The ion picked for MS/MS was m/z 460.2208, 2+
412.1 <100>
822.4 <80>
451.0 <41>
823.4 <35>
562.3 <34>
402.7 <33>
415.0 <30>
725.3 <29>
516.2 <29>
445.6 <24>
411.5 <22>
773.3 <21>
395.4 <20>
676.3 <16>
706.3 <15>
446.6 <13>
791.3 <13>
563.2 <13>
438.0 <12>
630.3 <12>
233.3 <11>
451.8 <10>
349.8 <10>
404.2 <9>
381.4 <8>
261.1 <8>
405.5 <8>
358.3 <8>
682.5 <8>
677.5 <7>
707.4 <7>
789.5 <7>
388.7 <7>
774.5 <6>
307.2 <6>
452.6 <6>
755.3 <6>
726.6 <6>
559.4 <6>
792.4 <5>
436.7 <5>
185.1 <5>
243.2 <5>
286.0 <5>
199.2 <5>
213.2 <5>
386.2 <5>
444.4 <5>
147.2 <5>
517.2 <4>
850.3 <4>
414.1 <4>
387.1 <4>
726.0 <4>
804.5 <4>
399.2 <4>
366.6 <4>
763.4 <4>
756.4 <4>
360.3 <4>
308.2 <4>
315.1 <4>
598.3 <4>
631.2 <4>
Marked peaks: 147.2 y(1), 562.3 y(6), 243.2 b(2), 676.3 b(7), 773.3 b(8), 755.3 b(8)-H2O, 451.0 parent-H2O²⁺, 563.2 y(6) 13C, 677.5 b(7) 13C, 774.5 b(8) 13C
Assignment: NKDM(+15.99)GGGPK, likely, 75%; else ELDASQEK, unlikely, 5%; else other, unlikely, 20%
Measured neutral mass: 918.427 Da

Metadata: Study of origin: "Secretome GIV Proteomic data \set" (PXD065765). Sample conditions: organism: Grouper iridovirus; grouper (host cells); strain: grouper kidney (GK) cell line; material: culture supernatant (secretome); treatment: Grouper iridovirus infection; dose: MOI 0.1; time: 24 hours post infection; extract: 0.1 µm filtered, 3 kDa concentrated supernatant proteins. Enzyme used for proteolysis: trypsin. For these measurements the instrument was LTQ Orbitrap Velos and fragmentation was done by CID. MS2 resolution: low (0.5 m/z tolerance).